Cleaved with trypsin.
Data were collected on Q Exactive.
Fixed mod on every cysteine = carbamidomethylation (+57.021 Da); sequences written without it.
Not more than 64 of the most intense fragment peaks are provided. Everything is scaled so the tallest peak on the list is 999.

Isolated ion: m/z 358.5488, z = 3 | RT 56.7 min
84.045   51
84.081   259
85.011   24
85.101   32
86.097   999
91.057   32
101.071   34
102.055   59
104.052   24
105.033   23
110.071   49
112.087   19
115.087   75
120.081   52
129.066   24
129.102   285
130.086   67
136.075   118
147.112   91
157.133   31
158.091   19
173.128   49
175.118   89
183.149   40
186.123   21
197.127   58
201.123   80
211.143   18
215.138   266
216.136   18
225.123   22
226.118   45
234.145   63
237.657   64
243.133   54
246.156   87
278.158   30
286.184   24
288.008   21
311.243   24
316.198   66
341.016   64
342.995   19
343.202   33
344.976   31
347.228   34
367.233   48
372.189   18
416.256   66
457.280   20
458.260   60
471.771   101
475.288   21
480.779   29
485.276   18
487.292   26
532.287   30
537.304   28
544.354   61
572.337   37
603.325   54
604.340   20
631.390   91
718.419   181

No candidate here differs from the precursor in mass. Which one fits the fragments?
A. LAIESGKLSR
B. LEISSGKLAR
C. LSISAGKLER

B
The b and y ions that match come to 2 for A, 9 for B and 3 for C.

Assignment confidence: 90%
Runners-up: IEISRKAEK (10%)
Peak identities for the first candidate: 84.045 (E-18 immonium), 84.081 (K-17 immonium), 86.097 (L/I immonium), 102.055 (E immonium), 112.087 (R-17 immonium), 158.091 (y1-17), 173.128 (internal IS-28), 175.118 (y1), 186.123 (internal GK), 201.123 (internal IS), 215.138 (a2), 225.123 (b2-18), 243.133 (b2), 246.156 (y2), 316.198 (y6^2+), 416.256 (y8^2+), 471.771 (y9-18^2+), 480.779 (y9^2+), 544.354 (y5), 631.390 (y6), 718.419 (y7)